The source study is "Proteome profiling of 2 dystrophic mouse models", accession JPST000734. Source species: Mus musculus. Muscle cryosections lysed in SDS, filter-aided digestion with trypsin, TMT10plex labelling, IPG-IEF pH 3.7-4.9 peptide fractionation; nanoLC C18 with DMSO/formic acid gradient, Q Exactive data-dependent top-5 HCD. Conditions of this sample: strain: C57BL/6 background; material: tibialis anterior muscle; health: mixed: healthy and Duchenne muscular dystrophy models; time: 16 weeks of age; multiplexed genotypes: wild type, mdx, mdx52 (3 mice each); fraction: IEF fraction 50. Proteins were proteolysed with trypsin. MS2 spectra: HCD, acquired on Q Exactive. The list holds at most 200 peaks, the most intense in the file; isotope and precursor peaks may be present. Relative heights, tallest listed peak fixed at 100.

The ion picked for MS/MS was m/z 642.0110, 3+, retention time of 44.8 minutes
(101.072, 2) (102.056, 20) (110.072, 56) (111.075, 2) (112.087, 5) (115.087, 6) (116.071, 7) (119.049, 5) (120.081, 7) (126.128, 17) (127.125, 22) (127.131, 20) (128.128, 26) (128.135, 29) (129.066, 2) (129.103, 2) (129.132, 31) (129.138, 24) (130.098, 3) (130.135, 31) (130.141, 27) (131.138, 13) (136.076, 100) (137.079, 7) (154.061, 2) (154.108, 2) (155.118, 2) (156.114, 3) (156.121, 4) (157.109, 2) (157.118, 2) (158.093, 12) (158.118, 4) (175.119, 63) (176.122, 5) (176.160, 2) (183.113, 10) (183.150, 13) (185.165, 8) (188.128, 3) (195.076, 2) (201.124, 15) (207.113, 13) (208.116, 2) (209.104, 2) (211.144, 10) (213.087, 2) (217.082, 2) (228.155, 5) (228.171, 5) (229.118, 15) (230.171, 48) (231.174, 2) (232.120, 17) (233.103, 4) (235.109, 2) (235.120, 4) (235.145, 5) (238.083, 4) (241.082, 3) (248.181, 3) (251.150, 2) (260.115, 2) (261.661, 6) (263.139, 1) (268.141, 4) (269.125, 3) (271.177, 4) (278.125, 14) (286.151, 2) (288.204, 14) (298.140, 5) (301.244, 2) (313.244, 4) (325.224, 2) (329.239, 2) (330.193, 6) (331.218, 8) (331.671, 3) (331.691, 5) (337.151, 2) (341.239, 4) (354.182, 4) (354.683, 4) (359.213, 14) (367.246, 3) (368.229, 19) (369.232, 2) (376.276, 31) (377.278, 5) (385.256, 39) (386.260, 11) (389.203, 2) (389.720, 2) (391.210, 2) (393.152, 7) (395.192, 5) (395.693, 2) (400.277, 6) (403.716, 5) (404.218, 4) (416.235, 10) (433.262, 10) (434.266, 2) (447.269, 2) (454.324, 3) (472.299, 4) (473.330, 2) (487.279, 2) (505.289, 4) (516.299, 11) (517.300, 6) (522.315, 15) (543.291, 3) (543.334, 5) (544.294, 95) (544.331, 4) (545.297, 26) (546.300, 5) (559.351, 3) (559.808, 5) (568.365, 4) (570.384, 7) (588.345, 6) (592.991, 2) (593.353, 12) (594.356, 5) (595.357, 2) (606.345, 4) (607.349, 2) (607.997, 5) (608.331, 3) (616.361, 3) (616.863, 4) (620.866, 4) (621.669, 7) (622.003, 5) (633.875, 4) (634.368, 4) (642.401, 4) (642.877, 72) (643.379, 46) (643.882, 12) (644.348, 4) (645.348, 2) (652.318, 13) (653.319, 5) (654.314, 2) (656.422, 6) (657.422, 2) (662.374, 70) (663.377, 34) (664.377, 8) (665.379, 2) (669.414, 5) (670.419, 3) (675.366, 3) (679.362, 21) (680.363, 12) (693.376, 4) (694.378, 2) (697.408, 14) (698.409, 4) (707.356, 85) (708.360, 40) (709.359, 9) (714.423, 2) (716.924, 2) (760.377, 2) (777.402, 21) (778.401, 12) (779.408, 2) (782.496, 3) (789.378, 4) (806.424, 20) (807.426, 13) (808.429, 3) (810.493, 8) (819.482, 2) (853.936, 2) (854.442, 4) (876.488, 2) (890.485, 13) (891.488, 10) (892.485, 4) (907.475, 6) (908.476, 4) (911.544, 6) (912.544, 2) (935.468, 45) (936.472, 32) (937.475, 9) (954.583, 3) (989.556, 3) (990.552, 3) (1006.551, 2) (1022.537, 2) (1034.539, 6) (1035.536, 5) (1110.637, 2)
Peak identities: 175.119 (y1 +R) | 288.204 (y2 +L) | 385.256 (y3 +P) | 522.315 (y4 +H) | 261.661 (y4(2+)) | 593.353 (y5 +A) | 662.374 (y6 +S[Dehydrated]) | 331.691 (y6(2+)) | 777.402 (y7 +D) | 389.203 (y7(2+)) | 890.485 (y8 +L) | 989.556 (y9 +V) | 559.808 (y10(2+) +E) | 359.213 (b1 +[TMT6plex]-E) | 416.235 (b2 +G) | 544.294 (b3 +Q) | 707.356 (b4 +Y) | 806.424 (b5 +V) | 935.468 (b6 +E) | 1034.539 (b7 +V) | 157.109 (y1-H2O) | 158.093 (y1-NH3) | 271.177 (y2-NH3) | 367.246 (y3-H2O) | 368.229 (y3-NH3) | 505.289 (y4-NH3) | 760.377 (y7-NH3) | 331.218 (a1) | 516.299 (a3) | 679.362 (a4) | 907.475 (a6) | 183.150 (internal PL-CO) | 201.124 (internal VE-CO) | 209.104 (internal AH) | 211.144 (internal PL) | 229.118 (internal VE) | 235.120 (internal HP) | 235.145 (internal YV-CO) | 260.115 (internal S[Dehydrated]AH-H2O) | 263.139 (internal YV) | 278.125 (internal S[Dehydrated]AH) | 298.140 (internal LDS[Dehydrated]) | 393.152 (internal DS[Dehydrated]AH) | 101.072 (imm. Q) | 102.056 (imm. E) | 110.072 (imm. H) | 112.087 (imm. R-NH3) | 136.076 (imm. Y) | 230.171 (tag ion) | 126.128 (reporter ion) | 127.125 (reporter ion) | 127.131 (reporter ion) | 128.128 (reporter ion) | 128.135 (reporter ion) | 129.132 (reporter ion) | 129.138 (reporter ion) | 130.135 (reporter ion) | 130.141 (reporter ion) | 131.138 (reporter ion) | 111.075 (imm. H M+1) | 137.079 (imm. Y M+1) | 176.122 (y1 M+1) | 231.174 (tag ion M+1) | 369.232 (y3-NH3 M+1) | 386.260 (y3 M+1) | 517.300 (a3 M+1) | 545.297 (b3 M+1) | 546.300 (b3 M+2) | 594.356 (y5 M+1) | 595.357 (y5 M+2) | 663.377 (y6 M+1) | 664.377 (y6 M+2) | 665.379 (y6 M+3) | 680.363 (a4 M+1) | 708.360 (b4 M+1) | 709.359 (b4 M+2) | 778.401 (y7 M+1) | 779.408 (y7 M+2) | 807.426 (b5 M+1) | 808.429 (b5 M+2) | 891.488 (y8 M+1) | 892.485 (y8 M+2) | 908.476 (a6 M+1) | 936.472 (b6 M+1) | 937.475 (b6 M+2) | 990.552 (y9 M+1) | 1035.536 (b7 M+1)
Rank 1: [TMT6plex]-EGQYVEVLDS[Dehydrated]AHPLR [0.90]
PTMs: a TMT 6/10/11-plex tag on the N-terminus and dehydration on S10; Molecular formula: C83[13C]4H135N22[15N]O26; Mass error: +3.0 ppm; Explained intensity: 71%; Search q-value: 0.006; Taxon: Mus musculus; Neutral mass: 1923.011 Da; Order not shown by the fragments: none